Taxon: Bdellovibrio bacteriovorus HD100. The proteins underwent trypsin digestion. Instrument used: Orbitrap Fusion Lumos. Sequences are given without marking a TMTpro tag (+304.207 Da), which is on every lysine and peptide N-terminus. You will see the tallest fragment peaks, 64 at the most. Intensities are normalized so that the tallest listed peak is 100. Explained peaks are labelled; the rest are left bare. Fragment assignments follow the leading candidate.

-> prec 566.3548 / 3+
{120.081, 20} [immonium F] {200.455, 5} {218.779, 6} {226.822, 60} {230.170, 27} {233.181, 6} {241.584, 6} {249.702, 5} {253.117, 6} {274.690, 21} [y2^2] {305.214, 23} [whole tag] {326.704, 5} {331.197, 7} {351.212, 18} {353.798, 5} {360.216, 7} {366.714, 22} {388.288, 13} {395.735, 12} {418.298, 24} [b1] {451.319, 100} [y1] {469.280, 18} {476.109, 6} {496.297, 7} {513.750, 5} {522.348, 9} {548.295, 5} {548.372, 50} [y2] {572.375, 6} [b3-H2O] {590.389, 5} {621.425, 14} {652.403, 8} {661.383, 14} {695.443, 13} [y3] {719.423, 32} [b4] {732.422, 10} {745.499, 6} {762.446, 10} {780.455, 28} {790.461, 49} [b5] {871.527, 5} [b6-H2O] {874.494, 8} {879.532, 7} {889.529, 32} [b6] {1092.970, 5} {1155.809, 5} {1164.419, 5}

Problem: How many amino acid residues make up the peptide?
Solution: 10 residues long.

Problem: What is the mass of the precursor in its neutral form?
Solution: Multiplying (m/z − 1.00728) by 3 gives a neutral mass of 1696.043 Da.

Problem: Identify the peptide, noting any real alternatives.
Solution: IATEAVLFPK (99%)

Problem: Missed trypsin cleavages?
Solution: No missed cleavages.

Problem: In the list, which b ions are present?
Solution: b1, b4, b5 and b6.

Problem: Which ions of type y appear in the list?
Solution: y1, y2 and y3.